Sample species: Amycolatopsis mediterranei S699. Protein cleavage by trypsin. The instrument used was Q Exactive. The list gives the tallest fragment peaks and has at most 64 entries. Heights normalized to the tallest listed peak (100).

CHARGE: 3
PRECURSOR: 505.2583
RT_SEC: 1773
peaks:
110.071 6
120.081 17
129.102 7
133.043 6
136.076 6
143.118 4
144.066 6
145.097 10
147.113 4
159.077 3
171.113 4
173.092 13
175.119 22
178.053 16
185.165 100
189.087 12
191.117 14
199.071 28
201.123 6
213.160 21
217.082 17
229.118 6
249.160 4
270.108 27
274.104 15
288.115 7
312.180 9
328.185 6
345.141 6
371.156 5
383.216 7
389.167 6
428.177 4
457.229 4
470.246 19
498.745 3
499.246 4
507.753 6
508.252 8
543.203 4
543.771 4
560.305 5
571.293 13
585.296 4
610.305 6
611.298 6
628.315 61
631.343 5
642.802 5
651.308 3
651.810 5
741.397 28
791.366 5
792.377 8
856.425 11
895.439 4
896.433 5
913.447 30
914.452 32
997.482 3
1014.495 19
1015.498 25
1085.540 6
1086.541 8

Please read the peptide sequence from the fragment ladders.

A precursor at m/z 505.2583 with charge 3+ means a neutral mass of 1512.753 Da.

y ladder from the C-terminus, baseline water + proton = 19.018:
y1 175.119: +156.101 = R
y2 312.180: +137.061 = H
y3 383.216: +71.036 = A
y4 470.246: +87.030 = S
y5 571.293: +101.047 = T
y6 628.315: +57.022 = G
y7 741.397: +113.082 = L/I
y8 856.425: +115.028 = D
y9 913.447: +57.022 = G
y10 1014.495: +101.048 = T
y11 1085.540: +71.045 = A
Gap from the last y ion to MH+: 428.22 = a gap, left open

We read the b series from the N-terminus, starting from a proton (1.007):
b2 213.160: +212.153 = a gap that fits L/I + V (order open)
b3 328.185: +115.025 = D

The complement of y 1085.540 lies 101.04 from b 328.185: T

From these steps alone: (212.153 Da)DTATGDLGTSAHR. Any L could be I.

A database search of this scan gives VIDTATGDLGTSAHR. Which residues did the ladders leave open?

The gap of 212.153 is VI, calculated 212.152.
Whole peptide: calculated 1512.753 Da, measured 1512.753.

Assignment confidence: 0.99
Fragment matches: 185.165 a2 | 628.315 y6 | 914.452 y9+i | 913.447 y9 | 199.071 int. DT-18 | 741.397 y7 | 175.119 y1 | 213.160 b2 | 1014.495 y10 | 470.246 y4 | 217.082 int. DT | 274.104 int. TGD | 571.293 y5 | 173.092 int. TA | 189.087 int. TS | 856.425 y8 | 145.097 int. TA-28 | 312.180 y2 | 383.216 y3 | 229.118 int. ID | 389.167 int. DTAT | 610.305 y6-18 | 110.071 H immonium | 345.141 int. ATGD | 201.123 int. ID-28 | 507.753 y10^2 | 328.185 b3 | 1085.540 y11 | 651.810 y13^2+i | 895.439 y9-18 | 457.229 y9^2 | 499.246 y10-18^2+i | 171.113 int. LG | 143.118 int. LG-28 | 651.308 y13^2 | 159.077 int. TG | 498.745 y10-18^2